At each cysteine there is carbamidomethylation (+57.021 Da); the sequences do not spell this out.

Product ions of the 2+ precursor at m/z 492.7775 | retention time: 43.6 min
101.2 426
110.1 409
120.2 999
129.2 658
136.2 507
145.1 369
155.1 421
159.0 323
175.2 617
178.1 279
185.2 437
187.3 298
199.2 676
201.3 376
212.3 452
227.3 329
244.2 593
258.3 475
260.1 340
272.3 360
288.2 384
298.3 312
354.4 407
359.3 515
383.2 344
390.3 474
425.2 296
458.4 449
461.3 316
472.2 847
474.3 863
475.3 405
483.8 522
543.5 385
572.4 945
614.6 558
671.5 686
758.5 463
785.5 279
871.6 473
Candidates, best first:
  QELAALSPR (prob. 0.99)
Precursor error: +0.5 ppm
Explained intensity: 26%
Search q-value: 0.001
Neutral mass: 983.540 Da
Stretches of unproven order: Q1-E2
Annotation: y4 at 472.2 | y1 at 175.2 | y6 at 614.6 | prec-H2O++ at 483.8 | y3 at 359.3 | b2 at 258.3 | a1 at 101.2 | y5 at 543.5 | y2 at 272.3 | b4-NH3 at 425.2

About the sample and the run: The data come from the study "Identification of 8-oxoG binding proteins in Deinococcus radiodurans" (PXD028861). The biological source of the sample is Deinococcus radiodurans R1 = ATCC 13939 = DSM 20539. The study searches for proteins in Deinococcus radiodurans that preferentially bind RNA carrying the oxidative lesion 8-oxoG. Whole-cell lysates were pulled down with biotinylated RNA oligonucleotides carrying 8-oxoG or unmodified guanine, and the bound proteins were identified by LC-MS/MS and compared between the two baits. Digestion was done with trypsin. Fragmentation by HCD. Fragment m/z values are accurate only to about 0.5.